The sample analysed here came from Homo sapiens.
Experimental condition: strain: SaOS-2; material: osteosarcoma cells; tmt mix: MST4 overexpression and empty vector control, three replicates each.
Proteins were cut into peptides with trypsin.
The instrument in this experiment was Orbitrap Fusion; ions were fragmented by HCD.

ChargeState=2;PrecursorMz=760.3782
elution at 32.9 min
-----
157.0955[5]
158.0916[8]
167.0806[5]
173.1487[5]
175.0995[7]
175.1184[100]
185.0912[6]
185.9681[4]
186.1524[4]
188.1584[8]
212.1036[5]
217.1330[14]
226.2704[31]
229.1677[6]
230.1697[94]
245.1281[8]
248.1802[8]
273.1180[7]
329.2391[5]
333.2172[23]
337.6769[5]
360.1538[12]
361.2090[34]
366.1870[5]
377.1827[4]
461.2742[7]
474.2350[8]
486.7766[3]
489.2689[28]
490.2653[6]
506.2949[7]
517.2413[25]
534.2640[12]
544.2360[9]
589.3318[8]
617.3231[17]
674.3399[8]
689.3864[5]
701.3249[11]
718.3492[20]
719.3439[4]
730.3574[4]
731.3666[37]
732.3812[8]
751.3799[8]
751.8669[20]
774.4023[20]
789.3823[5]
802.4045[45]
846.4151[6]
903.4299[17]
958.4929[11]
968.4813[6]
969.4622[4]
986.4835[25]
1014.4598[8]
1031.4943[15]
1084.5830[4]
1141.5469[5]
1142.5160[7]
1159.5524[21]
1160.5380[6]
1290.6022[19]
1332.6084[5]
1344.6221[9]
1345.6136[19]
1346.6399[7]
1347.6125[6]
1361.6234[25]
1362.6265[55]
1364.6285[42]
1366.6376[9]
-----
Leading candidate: [TMT6plex]-MQQGGAPSPFDR (confidence 0.99)
Error: -2.2 ppm
Explained intensity: 66%
Bond coverage: 8 of 11
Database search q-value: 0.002
Organism: Homo sapiens
Precursor neutral mass: 1518.742 Da
Termini: one end was not made by the enzyme
Fragment assignments: [(157.10, "int. PS-CO"), (158.09, "y1-NH3"), (167.08, "int. PS-H2O"), (175.12, "y1"), (185.09, "int. PS"), (217.13, "int. PF-CO"), (230.17, "tag ion"), (245.13, "int. PF"), (273.12, "y2-NH3"), (333.22, "a1"), (360.15, "int. PFD"), (361.21, "b1"), (461.27, "a2"), (489.27, "b2"), (517.24, "y4-NH3"), (534.26, "y4"), (544.24, "int. PSPFD"), (589.33, "a3"), (617.32, "b3"), (674.34, "b4"), (701.32, "y6-NH3"), (718.35, "y6"), (731.37, "b5"), (751.38, "prec-H2O^2"), (751.87, "prec-NH3^2"), (789.38, "y7"), (802.40, "b6"), (846.42, "y8"), (903.43, "y9"), (958.49, "a8"), (968.48, "b8-H2O"), (969.46, "b8-NH3"), (986.48, "b8"), (1014.46, "y10-NH3"), (1031.49, "y10"), (1141.55, "y11-H2O"), (1142.52, "y11-NH3"), (1159.55, "y11")]